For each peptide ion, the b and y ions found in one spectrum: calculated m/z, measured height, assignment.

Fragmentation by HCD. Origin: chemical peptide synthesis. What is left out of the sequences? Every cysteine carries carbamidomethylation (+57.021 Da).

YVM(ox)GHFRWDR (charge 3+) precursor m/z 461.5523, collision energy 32
175.119	67	y1
263.139	13	b2
390.201	9	y5^2
410.174	2	b3
458.730	9	y6^2
476.225	5	y3
487.241	62	y7^2
560.759	100	y8^2
610.293	44	y9^2

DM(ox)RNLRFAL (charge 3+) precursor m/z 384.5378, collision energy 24
132.102	22	y1
203.139	4	y2
267.110	2	b4^2
401.703	15	b6^2
445.272	7	y7^2
475.237	20	b7^2
506.309	10	y4
510.756	100	b8^2
518.790	4	y8^2
533.214	4	b4
619.393	3	y5

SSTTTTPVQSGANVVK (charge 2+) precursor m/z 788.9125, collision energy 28
147.113	3	y1
175.071	1	b2
246.181	4	y2
276.119	2	b3
377.167	2	b4
459.293	3	y4
478.214	1	b5
499.785	9	y10^2
530.330	1	y5
550.309	4	y11^2
579.262	1	b6
587.351	4	y6
674.383	9	y7
802.442	7	y8
901.510	3	y9
998.563	100	y10
1099.611	22	y11
1200.658	13	y12
1301.706	4	y13

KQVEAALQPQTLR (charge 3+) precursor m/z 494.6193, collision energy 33
175.119	19	y1
243.140	1	b4^2
257.161	2	b2
288.203	4	y2
307.685	24	y5^2
314.177	2	b6^2
356.229	3	b3
389.251	9	y3
485.272	4	b4
517.309	10	y4
556.309	11	b5
613.349	2	y11^2
614.362	100	y5
627.346	48	b6
677.378	3	y12^2
740.430	15	b7
742.421	5	y6
868.489	2	b8

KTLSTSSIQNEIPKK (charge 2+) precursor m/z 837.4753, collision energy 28
147.113	5	y1
230.150	7	b2
275.208	9	y2
343.234	5	b3
372.261	100	y3
430.266	5	b4
485.345	11	y4
530.785	2	b10^2
531.314	3	b5
595.307	3	b11^2
618.346	6	b6
666.362	5	y12^2
722.904	11	y13^2
728.430	5	y6
764.422	4	b14^2
773.428	17	y14^2
818.462	7	b8
856.489	8	y7
946.520	6	b9
969.573	4	y8
1056.605	9	y9
1143.637	16	y10
1189.606	11	b11
1244.684	10	y11
1302.690	34	b12
1331.717	14	y12
1444.801	6	y13
1545.848	3	y14

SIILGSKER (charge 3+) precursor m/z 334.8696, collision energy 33
175.119	24	y1
201.123	6	b2
260.148	4	y4^2
288.659	10	y5^2
304.162	7	y2
345.201	17	y6^2
401.743	2	y7^2
432.257	6	y3
519.289	9	y4
576.310	100	y5
689.394	45	y6
802.478	2	y7